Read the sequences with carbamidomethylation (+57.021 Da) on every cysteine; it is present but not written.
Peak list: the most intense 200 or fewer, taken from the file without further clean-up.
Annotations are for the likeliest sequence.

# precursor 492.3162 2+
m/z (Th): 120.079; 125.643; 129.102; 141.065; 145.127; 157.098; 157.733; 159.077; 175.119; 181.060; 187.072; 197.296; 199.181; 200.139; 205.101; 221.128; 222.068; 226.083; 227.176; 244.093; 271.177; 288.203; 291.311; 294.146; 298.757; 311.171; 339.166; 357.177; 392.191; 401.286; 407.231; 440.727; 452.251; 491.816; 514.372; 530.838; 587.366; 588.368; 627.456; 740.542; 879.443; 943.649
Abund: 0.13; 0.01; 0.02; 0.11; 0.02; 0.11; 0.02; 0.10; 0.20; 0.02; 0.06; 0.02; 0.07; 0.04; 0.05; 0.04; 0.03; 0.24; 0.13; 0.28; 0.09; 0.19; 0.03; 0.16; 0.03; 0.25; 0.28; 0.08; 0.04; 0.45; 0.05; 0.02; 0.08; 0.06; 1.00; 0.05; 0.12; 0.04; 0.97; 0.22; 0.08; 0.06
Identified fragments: y1 (175.119); y2 (288.203); y3 (401.286); y4 (514.372); y5 (627.456); y6 (740.542); b2 (244.093); b3 (357.177); y2-NH3 (271.177); b2-H2O (226.083); b3-H2O (339.166); b4-H2O (452.251); int(IL-CO) (199.181); int(IL) (227.176)
Proposed sequence: ENILLILR
P(correct): 95%
Modifications: none
Formula: C45H82N12O12
Precursor mass error: +0.3 ppm
Backbone bonds with an ion: 6 of 7
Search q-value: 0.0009
Source protein: Uncharacterized protein (PF3D7_1237900, Q8I544)
Protein's organism: Plasmodium falciparum
Measured neutral mass: 982.618 Da
Residues whose order the peaks leave open: E1-N2

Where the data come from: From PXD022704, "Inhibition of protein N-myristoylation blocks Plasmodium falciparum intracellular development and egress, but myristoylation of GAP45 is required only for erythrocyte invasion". Biological source: Plasmodium falciparum 3D7. Experimental condition: strain: 3D7; material: schizont-stage parasites (saponin-lysed infected erythrocytes); treatment: vehicle (DMSO); time: 11 hours labelling, 34 to 45 hours post-invasion; medium: RPMI 1640 with Albumax II; extract: YnMyr-labelled proteins, neutravidin enriched. The protein sample was treated with trypsin for digestion. The instrument used was Q Exactive.